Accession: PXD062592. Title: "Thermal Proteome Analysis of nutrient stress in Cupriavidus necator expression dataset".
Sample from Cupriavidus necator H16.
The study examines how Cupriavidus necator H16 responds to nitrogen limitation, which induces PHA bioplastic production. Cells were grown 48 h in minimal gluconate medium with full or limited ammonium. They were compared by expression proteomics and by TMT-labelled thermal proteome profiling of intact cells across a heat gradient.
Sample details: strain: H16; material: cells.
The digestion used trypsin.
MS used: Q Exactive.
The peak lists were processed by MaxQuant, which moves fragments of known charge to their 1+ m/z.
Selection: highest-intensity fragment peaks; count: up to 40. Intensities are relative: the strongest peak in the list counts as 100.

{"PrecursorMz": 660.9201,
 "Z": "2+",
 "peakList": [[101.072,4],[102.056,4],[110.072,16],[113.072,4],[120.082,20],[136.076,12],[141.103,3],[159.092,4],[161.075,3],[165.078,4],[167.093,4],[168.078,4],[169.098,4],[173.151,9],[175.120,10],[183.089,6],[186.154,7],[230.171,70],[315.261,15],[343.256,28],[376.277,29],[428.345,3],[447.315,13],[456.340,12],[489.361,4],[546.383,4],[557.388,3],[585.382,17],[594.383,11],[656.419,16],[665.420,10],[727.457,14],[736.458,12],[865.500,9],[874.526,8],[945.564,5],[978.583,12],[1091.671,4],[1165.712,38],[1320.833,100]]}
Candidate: (+229.16)-LLEAAFAK(+229.16) (prob. 0.99)
Modifications: a TMT 6/10/11-plex tag on the N-terminus and a TMT 6/10/11-plex tag on K8
Elemental formula: C57[13C]8H107N11[15N]2O15
Calculated monoisotopic mass: 1319.8219 Da
Precursor error: +2.9 ppm
Protein match: 2-oxoglutarate dehydrogenase E1 component (odhA, Q59106)
Location: 935-942
Observed mass: 1319.826 Da
Peptide ends: one end was not made by the enzyme
Fragment annotation: prec (1320.833), tag ion (230.171), y1 (376.277), b1 (343.256), Imm-F (120.082), b3 (585.382), b4 (656.419), a1 (315.261), b5 (727.457), y2 (447.315), b2 (456.340), y5 (736.458), y7 (978.583), y3 (594.383), y4 (665.420), y6 (865.500), b6 (874.526), b7 (945.564), Imm-E (102.056), a2 (428.345), a3 (557.388)